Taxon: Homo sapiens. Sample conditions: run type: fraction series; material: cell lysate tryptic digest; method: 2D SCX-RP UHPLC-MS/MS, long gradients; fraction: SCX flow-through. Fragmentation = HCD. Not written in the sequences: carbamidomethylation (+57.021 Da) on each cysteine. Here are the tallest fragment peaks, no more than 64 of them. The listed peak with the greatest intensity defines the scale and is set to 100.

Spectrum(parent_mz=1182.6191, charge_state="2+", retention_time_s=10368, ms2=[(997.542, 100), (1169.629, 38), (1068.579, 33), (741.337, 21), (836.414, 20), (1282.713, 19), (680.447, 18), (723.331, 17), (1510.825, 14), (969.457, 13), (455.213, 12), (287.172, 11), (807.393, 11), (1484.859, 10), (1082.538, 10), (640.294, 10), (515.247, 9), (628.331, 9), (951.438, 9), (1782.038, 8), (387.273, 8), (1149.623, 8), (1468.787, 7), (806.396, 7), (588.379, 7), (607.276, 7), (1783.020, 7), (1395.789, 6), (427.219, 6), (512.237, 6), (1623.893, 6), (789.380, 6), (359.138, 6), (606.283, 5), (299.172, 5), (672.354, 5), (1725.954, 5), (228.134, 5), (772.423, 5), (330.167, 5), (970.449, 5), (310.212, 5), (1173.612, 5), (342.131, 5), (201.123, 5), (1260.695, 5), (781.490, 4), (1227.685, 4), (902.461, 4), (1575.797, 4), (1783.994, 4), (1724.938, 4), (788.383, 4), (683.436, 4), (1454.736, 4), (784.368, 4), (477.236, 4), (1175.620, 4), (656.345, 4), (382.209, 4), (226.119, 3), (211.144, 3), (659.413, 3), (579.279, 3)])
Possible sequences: {"[-17.0265]-QTEIGQTLDLLTAPQGNVDLVR": "99%"}
Modified residues: cyclisation to pyroglutamate on the N-terminus; Monoisotopic mass: 2363.2333 Da; Bonds covered: 13 of 21; From protein: Farnesyl pyrophosphate synthase (FDPS, P14324); Protein positions: 232-253; Organism: Homo sapiens; Neutral mass: 2363.224 Da; Residues the ladder does not order: Q1-E3, P14-Q15, G16-D19, L20-R22
Explained peaks: 387.273 -> y3; 772.423 -> y7; 997.542 -> y9; 1068.579 -> y10; 1169.629 -> y11; 1282.713 -> y12; 1395.789 -> y13; 1510.825 -> y14; 1623.893 -> y15; 1724.938 -> y16; 342.131 -> b3; 455.213 -> b4; 512.237 -> b5; 640.294 -> b6; 741.337 -> b7; 969.457 -> b9; 1082.538 -> b10; 723.331 -> b7-H2O; 836.414 -> b8-H2O; 951.438 -> b9-H2O; 1575.797 -> b15-NH3; 427.219 -> a4; 1173.612 -> p-H2O(2+); 226.119 -> internal PQ; 299.172 -> internal IGQ; 330.167 -> internal TLD; 1725.954 -> y16 M+1